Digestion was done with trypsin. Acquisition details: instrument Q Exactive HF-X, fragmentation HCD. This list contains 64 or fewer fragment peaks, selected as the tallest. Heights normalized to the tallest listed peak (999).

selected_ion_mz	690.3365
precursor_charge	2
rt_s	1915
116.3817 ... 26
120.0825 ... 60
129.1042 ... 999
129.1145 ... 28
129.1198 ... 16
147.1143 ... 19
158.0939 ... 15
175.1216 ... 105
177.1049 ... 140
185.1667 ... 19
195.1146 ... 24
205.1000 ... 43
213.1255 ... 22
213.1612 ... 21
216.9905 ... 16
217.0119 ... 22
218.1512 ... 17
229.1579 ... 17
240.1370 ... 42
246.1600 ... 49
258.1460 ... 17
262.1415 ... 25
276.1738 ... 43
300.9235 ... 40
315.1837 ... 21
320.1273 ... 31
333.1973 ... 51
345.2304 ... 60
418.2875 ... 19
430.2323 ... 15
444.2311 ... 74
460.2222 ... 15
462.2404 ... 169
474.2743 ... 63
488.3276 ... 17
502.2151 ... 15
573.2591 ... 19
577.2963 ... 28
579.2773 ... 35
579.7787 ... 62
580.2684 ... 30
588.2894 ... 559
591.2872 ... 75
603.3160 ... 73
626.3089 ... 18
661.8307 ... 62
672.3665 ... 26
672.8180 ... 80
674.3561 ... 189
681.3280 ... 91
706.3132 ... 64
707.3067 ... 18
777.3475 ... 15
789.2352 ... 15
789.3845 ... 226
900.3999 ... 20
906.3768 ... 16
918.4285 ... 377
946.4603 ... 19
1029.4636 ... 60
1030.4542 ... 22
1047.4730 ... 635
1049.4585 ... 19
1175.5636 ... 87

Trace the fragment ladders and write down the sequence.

Converting the precursor at m/z 690.3365 (2+) to neutral mass gives 1378.658 Da.

y ladder, starting at 19.018 for water plus a proton, read from the C-terminus:
y1 175.1216: +156.1038 = R
y2 246.1600: +71.0384 = A
y3 345.2304: +99.0704 = V
y4 474.2743: +129.0439 = E
y5 603.3160: +129.0417 = E
y6 674.3561: +71.0401 = A
y7 789.3845: +115.0284 = D
y8 918.4285: +129.0440 = E
y9 1047.4730: +129.0445 = E
y10 1175.5636: +128.0906 = K
Interval from the last y ion to the full peptide (MH+): 204.10 = a gap that may be F + G (this step gives no order)

Series: b; read from: N-terminus; start: a proton (1.007):
b2 205.1000: +204.0927 = a gap that may be F + G (this step gives no order)
b3 333.1973: +128.0973 = K
b4 462.2404: +129.0431 = E
b5 591.2872: +129.0468 = E
b6 706.3132: +115.0260 = D
b7 777.3475: +71.0343 = A

Result: {204.0927}KEEDAEEVAR, incomplete where a mass is shown.

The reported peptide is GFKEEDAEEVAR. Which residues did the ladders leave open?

The gap of 204.0927 is GF, calculated 204.090.
The peptide's calculated mass is 1378.636 Da.

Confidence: 99%
Assigned peaks: y1 at 175.1216, y2 at 246.1600, y3 at 345.2304, y4 at 474.2743, y5 at 603.3160, y6 at 674.3561, y7 at 789.3845, y8 at 918.4285, y9 at 1047.4730, y10 at 1175.5636, y10^2 at 588.2894, y11^2 at 661.8307, b2 at 205.1000, b3 at 333.1973, b4 at 462.2404, b5 at 591.2872, b6 at 706.3132, b7 at 777.3475, y1-NH3 at 158.0939, y9-H2O at 1029.4636, y9-NH3 at 1030.4542, y10-H2O^2 at 579.2773, y10-NH3^2 at 579.7787, b3-H2O at 315.1837, b4-H2O at 444.2311, a2 at 177.1049, p-H2O^2 at 681.3280, KE-H2O internal at 240.1370, KE internal at 258.1460, FK internal at 276.1738, Imm-F at 120.0825, Imm-R at 129.1145